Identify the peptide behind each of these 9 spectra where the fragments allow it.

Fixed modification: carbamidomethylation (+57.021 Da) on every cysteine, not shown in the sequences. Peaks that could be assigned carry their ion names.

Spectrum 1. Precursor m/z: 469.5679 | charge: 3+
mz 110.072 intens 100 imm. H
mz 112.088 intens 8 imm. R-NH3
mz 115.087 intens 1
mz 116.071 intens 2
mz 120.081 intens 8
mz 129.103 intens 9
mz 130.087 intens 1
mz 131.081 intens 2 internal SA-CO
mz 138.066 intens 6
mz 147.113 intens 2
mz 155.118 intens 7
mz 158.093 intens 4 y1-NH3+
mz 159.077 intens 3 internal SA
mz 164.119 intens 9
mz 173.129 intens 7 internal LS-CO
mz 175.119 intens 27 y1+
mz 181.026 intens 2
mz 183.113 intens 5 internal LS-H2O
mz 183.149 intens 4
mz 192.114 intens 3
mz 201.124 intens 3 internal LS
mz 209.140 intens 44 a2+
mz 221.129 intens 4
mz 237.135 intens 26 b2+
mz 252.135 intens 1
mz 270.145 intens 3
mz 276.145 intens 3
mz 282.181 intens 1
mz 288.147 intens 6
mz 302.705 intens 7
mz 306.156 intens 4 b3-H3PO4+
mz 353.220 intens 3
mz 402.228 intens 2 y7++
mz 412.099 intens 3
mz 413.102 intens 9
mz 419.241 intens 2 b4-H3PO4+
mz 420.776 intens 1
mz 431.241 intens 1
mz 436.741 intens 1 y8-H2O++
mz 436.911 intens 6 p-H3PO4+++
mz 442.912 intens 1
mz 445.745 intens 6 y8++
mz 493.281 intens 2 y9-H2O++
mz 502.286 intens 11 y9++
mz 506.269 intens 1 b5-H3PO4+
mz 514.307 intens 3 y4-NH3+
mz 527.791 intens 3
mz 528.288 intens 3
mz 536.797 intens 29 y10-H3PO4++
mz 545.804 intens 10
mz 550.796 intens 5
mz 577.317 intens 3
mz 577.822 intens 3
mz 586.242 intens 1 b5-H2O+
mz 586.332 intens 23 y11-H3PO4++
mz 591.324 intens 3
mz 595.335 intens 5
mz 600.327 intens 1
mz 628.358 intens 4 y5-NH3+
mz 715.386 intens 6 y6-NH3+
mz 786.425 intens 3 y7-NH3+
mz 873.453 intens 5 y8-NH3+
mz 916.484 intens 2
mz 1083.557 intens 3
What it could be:
1. HVS[Phospho]LSASNSLRR, 0.98

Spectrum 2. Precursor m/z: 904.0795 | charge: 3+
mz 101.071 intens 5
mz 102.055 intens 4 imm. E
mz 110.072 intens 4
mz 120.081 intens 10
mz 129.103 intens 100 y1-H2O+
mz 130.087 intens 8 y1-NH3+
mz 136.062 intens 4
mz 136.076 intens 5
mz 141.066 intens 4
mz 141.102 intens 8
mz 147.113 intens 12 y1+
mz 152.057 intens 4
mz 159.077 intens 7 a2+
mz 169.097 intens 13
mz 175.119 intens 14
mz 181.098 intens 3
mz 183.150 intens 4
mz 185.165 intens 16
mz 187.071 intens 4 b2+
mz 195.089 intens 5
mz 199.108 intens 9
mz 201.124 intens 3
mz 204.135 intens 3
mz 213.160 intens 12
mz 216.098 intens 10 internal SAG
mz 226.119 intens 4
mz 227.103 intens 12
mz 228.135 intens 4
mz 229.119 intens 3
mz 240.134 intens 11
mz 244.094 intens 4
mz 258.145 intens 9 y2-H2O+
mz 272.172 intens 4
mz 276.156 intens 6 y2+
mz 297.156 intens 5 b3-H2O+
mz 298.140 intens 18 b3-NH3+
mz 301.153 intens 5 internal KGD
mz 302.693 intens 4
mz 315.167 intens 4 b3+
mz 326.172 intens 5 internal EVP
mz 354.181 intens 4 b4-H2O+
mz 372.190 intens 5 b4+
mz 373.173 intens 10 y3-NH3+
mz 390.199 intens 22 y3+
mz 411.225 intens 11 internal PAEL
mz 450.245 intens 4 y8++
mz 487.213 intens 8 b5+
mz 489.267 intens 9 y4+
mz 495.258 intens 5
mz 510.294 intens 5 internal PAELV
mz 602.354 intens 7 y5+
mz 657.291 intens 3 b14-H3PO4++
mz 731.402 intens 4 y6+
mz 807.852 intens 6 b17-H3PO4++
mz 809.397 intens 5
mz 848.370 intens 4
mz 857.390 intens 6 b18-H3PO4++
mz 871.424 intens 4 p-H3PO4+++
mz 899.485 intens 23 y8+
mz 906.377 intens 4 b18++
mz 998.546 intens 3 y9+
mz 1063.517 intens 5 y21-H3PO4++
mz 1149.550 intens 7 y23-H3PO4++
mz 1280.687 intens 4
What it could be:
1. GEKGDSSAGSRPDS[Phospho]ATEVPAELVNEK, 0.45
2. GEKGDSS[Phospho]AGSRPDSATEVPAELVNEK, 0.15
3. GEKGDSSAGS[Phospho]RPDSATEVPAELVNEK, 0.15
4. GEKGDS[Phospho]SAGSRPDSATEVPAELVNEK, 0.15

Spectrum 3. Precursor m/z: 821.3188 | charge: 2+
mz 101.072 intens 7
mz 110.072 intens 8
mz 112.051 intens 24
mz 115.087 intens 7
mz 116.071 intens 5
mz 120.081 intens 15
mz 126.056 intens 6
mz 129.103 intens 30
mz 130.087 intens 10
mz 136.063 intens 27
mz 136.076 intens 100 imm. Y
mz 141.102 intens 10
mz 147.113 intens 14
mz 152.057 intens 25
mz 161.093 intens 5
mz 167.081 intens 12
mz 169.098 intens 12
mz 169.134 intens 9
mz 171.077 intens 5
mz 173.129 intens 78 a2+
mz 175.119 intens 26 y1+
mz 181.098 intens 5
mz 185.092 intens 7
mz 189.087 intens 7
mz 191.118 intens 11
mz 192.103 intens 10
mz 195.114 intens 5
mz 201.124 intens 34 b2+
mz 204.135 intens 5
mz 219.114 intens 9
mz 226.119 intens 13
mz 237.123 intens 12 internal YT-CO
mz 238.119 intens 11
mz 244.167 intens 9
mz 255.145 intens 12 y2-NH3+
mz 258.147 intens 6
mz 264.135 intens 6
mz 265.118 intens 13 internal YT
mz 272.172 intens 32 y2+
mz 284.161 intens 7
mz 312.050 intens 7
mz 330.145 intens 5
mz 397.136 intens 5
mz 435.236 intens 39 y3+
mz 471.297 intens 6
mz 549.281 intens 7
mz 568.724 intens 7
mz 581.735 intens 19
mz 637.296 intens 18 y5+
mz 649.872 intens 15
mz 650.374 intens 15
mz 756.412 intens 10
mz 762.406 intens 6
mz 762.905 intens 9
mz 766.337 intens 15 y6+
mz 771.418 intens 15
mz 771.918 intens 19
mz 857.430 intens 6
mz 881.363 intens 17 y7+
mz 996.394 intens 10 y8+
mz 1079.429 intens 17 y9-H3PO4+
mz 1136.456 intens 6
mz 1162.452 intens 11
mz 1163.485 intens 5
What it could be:
1. SIYTT[Phospho]DDESDYPR, 0.90
2. SIYT[Phospho]TDDESDYPR, 0.10

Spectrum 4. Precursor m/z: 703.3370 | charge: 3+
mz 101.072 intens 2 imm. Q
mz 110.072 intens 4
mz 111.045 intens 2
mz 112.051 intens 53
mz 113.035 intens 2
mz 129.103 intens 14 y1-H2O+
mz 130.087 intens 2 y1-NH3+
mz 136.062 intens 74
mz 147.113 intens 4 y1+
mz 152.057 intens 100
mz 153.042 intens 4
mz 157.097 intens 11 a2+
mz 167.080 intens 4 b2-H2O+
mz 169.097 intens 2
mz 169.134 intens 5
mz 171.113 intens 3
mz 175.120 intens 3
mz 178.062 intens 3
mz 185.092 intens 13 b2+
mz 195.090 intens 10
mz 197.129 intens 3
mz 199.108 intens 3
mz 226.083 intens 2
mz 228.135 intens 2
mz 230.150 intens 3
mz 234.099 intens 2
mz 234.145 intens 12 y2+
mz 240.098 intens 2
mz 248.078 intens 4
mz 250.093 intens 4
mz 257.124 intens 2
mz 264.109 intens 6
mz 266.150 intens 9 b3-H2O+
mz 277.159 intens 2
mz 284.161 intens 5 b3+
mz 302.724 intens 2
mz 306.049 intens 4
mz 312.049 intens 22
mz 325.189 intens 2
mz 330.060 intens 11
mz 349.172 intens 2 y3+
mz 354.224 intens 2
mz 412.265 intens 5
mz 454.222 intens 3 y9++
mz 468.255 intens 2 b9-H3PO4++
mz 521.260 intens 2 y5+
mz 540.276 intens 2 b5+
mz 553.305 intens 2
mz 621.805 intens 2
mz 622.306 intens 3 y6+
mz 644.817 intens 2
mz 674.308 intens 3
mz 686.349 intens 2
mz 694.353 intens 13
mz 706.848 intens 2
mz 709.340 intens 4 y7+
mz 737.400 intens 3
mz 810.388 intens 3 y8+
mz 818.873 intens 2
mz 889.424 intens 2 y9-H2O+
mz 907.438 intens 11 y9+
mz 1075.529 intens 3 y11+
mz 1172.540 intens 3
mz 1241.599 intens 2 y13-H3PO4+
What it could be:
1. SPVQQTKPS[Phospho]PAPTSTTADSK, 0.85
2. SPVQQT[Phospho]KPSPAPTSTTADSK, 0.10

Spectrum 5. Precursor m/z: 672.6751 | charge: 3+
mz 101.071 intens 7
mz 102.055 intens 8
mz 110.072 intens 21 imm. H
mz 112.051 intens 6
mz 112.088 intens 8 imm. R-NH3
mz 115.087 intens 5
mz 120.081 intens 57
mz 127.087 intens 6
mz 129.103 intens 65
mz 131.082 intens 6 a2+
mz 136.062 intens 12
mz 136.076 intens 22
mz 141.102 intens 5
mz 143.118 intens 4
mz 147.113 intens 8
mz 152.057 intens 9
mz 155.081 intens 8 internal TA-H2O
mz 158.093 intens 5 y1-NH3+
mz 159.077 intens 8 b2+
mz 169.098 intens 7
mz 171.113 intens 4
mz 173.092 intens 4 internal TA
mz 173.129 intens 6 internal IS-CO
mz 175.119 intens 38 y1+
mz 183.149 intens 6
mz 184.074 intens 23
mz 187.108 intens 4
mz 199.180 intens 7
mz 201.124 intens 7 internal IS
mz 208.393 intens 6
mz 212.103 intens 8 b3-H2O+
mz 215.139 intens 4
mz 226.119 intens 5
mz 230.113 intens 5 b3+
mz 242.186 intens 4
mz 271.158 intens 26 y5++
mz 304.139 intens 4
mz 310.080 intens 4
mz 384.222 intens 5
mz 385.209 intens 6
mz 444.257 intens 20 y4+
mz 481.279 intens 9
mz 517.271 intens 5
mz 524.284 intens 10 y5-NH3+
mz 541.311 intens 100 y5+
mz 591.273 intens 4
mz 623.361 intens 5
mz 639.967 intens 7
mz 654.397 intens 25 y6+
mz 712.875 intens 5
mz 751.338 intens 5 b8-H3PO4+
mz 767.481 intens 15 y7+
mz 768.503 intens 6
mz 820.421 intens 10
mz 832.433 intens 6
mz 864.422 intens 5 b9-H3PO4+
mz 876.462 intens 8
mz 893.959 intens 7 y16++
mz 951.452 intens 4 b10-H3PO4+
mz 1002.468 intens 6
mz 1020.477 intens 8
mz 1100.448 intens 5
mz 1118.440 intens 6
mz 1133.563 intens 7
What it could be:
1. SAAISS[Phospho]HDLSSIIIPPTAR, 0.45
2. SAAIS[Phospho]SHDLSSIIIPPTAR, 0.40
3. SAAISSHDLS[Phospho]SIIIPPTAR, 0.10

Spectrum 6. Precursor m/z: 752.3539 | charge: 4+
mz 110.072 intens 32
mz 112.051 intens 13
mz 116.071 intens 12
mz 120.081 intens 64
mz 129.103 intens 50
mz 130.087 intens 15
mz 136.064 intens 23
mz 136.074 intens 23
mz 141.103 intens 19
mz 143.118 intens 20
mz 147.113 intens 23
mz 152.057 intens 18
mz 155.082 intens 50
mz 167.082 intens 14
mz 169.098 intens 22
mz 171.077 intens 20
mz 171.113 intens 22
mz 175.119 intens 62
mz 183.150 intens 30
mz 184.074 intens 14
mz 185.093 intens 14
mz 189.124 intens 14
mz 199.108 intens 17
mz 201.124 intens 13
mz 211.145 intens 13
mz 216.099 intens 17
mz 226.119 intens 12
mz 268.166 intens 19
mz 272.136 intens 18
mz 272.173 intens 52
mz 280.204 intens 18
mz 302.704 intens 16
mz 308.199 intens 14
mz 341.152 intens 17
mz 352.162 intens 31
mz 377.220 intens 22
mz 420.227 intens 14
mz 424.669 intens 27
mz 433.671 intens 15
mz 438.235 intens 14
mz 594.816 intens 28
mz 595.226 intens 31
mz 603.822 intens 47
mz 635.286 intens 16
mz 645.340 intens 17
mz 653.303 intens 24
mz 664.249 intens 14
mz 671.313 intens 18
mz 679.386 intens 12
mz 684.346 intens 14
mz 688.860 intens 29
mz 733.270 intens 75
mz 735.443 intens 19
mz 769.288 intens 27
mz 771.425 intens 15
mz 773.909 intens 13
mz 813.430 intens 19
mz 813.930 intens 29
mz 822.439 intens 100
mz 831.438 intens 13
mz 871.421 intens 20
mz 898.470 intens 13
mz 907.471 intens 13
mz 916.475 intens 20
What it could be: none found

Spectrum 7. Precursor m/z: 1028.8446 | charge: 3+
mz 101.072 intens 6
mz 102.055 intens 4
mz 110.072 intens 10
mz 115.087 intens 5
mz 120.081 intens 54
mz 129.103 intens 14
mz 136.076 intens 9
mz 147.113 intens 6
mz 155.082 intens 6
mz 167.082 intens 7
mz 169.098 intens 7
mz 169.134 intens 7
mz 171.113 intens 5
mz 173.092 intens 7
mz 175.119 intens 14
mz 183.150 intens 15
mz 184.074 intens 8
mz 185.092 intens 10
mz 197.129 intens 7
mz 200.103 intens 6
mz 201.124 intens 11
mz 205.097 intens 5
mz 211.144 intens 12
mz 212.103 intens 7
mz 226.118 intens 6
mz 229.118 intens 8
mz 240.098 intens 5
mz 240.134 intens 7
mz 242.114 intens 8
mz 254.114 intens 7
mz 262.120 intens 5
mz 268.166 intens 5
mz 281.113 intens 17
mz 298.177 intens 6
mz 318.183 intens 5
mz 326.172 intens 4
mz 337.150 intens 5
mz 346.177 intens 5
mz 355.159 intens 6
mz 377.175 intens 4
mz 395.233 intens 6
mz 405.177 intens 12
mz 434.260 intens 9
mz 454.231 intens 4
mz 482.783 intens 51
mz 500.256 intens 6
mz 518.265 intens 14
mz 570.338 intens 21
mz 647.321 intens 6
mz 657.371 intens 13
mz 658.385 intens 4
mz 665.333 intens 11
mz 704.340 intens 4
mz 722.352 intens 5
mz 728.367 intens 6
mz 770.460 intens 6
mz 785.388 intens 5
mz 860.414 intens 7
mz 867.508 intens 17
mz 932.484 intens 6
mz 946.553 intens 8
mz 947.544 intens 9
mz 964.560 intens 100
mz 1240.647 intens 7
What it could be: no reliable match

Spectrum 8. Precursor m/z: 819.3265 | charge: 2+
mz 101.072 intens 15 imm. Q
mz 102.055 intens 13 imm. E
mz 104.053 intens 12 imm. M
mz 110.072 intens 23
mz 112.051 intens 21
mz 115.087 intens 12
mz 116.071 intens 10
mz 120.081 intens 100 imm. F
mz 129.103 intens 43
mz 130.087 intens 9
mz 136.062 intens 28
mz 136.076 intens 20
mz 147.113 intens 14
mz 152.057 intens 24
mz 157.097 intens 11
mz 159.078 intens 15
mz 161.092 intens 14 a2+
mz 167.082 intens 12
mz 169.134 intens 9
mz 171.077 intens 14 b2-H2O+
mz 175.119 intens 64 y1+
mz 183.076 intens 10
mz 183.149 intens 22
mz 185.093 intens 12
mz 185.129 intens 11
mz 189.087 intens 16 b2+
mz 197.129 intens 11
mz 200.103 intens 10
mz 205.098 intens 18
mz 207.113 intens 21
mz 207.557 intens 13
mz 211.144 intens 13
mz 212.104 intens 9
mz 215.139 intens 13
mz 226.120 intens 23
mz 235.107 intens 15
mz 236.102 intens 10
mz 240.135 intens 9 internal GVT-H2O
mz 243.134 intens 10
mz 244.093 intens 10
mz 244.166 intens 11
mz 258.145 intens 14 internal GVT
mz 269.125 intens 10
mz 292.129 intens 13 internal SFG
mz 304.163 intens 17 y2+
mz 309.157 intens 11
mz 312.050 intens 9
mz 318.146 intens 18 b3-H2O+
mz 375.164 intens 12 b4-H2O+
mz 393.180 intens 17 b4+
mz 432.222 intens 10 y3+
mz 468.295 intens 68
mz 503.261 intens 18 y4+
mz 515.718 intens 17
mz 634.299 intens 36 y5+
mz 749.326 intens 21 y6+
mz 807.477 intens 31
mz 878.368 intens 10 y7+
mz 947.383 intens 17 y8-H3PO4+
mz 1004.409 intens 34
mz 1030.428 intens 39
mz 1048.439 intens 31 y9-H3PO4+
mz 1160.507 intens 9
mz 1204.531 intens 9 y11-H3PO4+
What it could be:
1. TSFGVTS[Phospho]EDMAQER, 0.90
2. TSFGVT[Phospho]SEDMAQER, 0.05

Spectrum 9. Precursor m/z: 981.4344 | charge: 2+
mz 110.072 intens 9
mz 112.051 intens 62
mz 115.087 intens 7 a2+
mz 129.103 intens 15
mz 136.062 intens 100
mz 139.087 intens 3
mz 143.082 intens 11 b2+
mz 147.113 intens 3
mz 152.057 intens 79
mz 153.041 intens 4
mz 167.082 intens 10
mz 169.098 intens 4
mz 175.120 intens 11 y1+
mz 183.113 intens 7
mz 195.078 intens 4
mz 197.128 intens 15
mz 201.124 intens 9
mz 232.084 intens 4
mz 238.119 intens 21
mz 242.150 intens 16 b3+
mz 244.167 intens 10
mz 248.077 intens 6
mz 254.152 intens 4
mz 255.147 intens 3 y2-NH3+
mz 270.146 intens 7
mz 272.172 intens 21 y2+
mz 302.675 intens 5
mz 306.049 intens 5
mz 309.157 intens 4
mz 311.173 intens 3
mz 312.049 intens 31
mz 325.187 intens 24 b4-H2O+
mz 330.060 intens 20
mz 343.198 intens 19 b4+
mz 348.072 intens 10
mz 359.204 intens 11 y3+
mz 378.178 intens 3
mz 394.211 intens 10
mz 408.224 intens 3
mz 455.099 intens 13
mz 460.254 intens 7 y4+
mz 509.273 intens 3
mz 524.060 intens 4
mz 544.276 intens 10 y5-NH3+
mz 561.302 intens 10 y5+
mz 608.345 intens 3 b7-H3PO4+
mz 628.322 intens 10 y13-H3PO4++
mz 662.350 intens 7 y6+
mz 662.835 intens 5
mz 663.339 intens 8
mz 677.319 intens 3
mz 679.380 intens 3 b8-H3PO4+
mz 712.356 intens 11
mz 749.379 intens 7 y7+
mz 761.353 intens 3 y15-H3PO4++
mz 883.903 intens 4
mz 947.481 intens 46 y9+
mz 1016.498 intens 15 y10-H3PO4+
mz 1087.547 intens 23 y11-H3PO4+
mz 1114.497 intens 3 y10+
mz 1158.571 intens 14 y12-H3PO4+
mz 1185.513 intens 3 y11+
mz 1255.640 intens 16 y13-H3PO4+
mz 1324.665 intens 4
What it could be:
1. AAVTVS[Phospho]PAAS[Phospho]PTSTTTSPR, 0.99

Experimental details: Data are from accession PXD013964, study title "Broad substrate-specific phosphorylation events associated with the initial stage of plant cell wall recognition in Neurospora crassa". The specimen is from Neurospora crassa. The peptides were measured on Q Exactive.